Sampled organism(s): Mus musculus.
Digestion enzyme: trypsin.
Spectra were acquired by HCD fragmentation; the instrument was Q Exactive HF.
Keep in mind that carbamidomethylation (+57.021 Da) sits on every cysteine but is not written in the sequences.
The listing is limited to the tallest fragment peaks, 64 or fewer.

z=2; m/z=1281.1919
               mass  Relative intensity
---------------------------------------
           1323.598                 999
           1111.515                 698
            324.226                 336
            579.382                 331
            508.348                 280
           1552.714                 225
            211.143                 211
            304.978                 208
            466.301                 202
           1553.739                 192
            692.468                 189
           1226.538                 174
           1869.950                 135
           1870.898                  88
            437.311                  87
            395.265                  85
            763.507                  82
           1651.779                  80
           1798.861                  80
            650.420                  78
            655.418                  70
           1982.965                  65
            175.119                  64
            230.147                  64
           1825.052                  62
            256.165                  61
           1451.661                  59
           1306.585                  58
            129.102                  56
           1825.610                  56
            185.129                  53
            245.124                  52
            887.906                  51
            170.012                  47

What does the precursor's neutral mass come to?
The value is 2560.369 Da, the product of (m/z − 1.00728) and 2.

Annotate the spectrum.
y(1) = 175.12; b(2) = 185.13; int. PL = 211.14; int. TK = 230.15; b(3) = 256.17; int. PLL = 324.23; int. LAPL = 395.27; int. PLLL = 437.31; b(5) = 466.30; int. PLLLA = 508.35; b(6) = 579.38; int. PLLLAF = 655.42; b(7) = 692.47; b(8) = 763.51; y(10) = 1111.52; y(11) = 1226.54; y(12)-NH3 = 1306.59; y(12) = 1323.60; y(14) = 1552.71; y(15) = 1651.78; y(16) = 1798.86; y(17) = 1869.95; y(18) = 1982.97

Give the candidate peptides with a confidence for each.
1. ALAPLLLAFVTKPN(deam)GALETCSFAR, probability 0.98